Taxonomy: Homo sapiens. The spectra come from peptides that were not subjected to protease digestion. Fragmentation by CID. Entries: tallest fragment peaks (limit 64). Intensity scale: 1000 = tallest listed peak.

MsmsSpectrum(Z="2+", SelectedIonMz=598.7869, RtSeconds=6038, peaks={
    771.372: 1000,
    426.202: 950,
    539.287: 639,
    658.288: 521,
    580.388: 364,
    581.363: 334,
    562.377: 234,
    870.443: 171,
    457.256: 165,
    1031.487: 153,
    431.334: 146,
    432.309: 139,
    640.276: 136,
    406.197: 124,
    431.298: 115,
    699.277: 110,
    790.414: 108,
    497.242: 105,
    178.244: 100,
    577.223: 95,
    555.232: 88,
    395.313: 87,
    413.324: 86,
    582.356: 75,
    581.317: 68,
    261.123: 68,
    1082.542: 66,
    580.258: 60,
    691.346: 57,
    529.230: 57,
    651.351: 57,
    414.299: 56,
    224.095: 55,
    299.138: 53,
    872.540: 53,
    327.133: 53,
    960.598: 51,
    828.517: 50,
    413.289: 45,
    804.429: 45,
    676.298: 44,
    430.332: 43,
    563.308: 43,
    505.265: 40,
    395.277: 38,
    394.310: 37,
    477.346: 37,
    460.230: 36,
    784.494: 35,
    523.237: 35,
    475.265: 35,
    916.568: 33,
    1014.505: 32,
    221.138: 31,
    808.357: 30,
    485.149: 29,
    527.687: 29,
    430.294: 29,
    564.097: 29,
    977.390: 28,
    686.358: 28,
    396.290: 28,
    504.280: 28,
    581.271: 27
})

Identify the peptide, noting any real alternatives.
1. YYPSFLPYF [confident, 99%]

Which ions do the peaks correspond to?
261.12 YP internal, 299.14 a2, 327.13 b2, 426.20 y3, 539.29 y4, 640.28 b5-18, 658.29 b5, 686.36 y5, 771.37 b6, 870.44 y7, 1031.49 b8

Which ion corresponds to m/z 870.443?
m/z 870.443: y7, the last 7 residues (PSFLPYF), charge 1+.